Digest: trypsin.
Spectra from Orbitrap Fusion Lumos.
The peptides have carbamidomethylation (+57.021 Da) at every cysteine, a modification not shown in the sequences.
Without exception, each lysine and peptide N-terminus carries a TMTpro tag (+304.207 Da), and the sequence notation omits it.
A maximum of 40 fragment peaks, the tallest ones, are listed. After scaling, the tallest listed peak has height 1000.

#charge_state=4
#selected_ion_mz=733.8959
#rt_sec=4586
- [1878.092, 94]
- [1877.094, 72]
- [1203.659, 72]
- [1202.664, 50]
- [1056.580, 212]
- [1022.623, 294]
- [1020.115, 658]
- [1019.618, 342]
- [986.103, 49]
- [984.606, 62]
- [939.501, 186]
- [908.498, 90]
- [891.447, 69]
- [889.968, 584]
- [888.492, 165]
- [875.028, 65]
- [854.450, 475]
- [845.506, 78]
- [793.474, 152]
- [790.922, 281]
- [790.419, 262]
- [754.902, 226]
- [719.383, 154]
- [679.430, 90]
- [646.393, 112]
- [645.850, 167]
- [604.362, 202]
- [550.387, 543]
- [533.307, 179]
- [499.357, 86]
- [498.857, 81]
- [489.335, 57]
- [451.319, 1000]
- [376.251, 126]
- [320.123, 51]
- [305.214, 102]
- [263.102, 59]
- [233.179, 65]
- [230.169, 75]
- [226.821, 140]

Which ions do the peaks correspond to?
263.102: internal FD; 305.214: intact tag; 320.123: internal FDG; 451.319: y_1; 533.307: b_2; 550.387: y_2; 645.850: b_9++; 646.393: b_3; 679.430: y_3; 719.383: b_10++; 754.902: b_11++; 790.419: b_12++; 790.922: b_12++ isotope; 793.474: y_5; 854.450: b_13++; 888.492: b_5; 889.968: b_14++; 908.498: y_6; 939.501: b_15++; 1056.580: b_7

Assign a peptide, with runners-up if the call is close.
PMINQPAPHFAAQAVFDGGEVK, 99%

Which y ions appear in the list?
y1, y2, y3, y5 and y6.